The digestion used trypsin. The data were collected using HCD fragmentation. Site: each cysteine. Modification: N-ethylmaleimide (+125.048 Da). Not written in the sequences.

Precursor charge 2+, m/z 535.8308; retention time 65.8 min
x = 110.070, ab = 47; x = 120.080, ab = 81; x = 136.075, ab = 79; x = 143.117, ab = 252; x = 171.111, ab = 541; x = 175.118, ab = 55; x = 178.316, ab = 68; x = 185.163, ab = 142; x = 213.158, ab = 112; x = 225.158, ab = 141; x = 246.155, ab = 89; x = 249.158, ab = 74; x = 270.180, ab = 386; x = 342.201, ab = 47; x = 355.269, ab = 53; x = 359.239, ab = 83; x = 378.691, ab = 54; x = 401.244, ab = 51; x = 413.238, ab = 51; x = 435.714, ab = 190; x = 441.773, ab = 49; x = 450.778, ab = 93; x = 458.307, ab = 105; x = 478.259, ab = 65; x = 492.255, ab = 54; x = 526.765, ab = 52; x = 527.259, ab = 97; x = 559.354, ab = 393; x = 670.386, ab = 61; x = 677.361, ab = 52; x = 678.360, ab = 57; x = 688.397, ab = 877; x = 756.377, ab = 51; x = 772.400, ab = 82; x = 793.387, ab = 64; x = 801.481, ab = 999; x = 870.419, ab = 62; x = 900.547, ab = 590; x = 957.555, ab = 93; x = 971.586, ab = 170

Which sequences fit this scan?
VAVLETVLAR, 0.99

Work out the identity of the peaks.
y1 (175.118); y2 (246.155); y3 (359.239); y4 (458.307); y5 (559.354); y6 (688.397); y7 (801.481); y7++ (401.244); y8 (900.547); y8++ (450.778); y9 (971.586); b2 (171.111); b3 (270.180); y6-H2O (670.386); y8-H2O++ (441.773); a2 (143.117); internal VL-CO (185.163); internal VL (213.158); internal VLE (342.201); internal AVLE (413.238)

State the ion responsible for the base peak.
The m/z 801.481 peak is y7, meaning the last 7 residues (LETVLAR), charge 1+.